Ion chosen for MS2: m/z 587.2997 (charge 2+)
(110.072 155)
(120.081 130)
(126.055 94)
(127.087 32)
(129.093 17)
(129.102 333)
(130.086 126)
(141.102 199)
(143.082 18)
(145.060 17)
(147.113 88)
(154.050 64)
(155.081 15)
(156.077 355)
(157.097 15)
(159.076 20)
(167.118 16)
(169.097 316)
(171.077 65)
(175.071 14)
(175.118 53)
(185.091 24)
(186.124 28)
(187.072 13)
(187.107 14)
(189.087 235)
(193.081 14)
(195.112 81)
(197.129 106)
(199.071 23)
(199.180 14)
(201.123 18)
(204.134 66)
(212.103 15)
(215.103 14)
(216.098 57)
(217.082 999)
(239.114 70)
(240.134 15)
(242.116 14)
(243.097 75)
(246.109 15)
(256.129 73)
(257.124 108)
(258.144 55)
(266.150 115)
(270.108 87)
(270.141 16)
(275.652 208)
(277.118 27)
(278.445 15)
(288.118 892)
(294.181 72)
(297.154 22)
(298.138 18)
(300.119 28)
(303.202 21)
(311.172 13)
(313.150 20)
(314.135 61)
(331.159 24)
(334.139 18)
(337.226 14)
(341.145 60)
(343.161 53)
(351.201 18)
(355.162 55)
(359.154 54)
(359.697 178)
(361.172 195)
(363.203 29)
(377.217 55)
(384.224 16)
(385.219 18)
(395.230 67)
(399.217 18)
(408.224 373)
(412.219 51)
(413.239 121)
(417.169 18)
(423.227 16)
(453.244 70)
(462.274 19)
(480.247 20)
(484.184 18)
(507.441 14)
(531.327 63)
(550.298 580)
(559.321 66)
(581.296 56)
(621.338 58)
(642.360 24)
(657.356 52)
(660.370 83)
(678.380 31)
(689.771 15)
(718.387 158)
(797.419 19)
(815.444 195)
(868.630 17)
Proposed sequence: SEAAPPAPPVTH
Chance of being right: 99%
Modified residues: none
Calculated monoisotopic mass: 1172.5826 Da
Precursor mass error: +1.9 ppm
Matched intensity: 66%
Bonds covered: 9 of 11
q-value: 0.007
Neutral mass: 1172.585 Da
Order not fixed by the main ion series: S1-E2, P9-V10
Interpreted peaks: Imm-H 110.072, int(AP-CO) 141.102, int(AA) 143.082, y_1 156.077, int(PP-CO) 167.118, int(AP) 169.097, a_2 189.087, int(PP) 195.112, int(PV) 197.129, b_2-H2O 199.071, int(VT) 201.123, b_2 217.082, y_2-H2O 239.114, int(AAP) 240.134, y_2 257.124, int(APP) 266.150, b_3-H2O 270.108, b_3 288.118, int(PPV) 294.181, y_6(2+) 311.172, a_4 331.159, b_4-H2O 341.145, b_4 359.154, y_7(2+) 359.697, int(PPAP) 363.203, int(PPVT) 395.230, y_8-H2O(2+) 399.217, y_8(2+) 408.224, y_4 453.244, int(PAPPV) 462.274, y_5 550.298, int(PPAPPV) 559.321, y_6 621.338, y_7 718.387, y_8 815.444

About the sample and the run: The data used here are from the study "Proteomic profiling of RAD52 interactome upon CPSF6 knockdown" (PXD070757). Sampled organism(s): Homo sapiens. Sample conditions: strain: HEK293T; material: cells; treatment: RAD52-FLAG bait; extract: anti-FLAG immunoprecipitation. Digestion was done with trypsin. Tandem mass spectra were obtained on Q Exactive by means of HCD fragmentation.